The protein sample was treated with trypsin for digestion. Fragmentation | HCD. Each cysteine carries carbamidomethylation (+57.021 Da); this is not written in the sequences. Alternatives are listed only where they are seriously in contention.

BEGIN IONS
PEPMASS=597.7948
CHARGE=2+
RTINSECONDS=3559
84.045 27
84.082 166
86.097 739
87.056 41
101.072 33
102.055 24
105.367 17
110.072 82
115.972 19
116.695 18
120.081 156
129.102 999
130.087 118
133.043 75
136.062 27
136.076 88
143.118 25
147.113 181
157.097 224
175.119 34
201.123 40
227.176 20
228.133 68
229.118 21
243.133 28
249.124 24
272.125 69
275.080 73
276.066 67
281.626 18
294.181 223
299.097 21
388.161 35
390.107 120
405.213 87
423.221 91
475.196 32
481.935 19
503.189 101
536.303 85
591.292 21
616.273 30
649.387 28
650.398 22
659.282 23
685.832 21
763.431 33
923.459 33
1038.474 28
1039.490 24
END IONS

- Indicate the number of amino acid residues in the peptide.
  Length: 9 residues.

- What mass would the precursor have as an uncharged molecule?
  1193.575 Da. Working: subtract the proton mass 1.00728 from the m/z, then multiply by 2.

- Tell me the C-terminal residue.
  It is lysine (K).

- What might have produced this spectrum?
    (+43.01)-IDCNLLEFK 99%

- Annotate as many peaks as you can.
  84.045  imm E-H2O
84.082  imm K-NH3
86.097  imm L/I
87.056  imm N
102.055  imm E
120.081  imm F
129.102  a1
130.087  y1-NH3
133.043  imm C(cam)
147.113  y1
157.097  b1
227.176  internal LL
228.133  internal NL
243.133  internal LE
272.125  b2
275.080  internal CN
276.066  internal DC
294.181  y2
388.161  internal CNL
390.107  internal DCN
405.213  y3-H2O
423.221  y3
503.189  internal DCNL
536.303  y4
649.387  y5
659.282  b5
763.431  y6
923.459  y7
1038.474  y8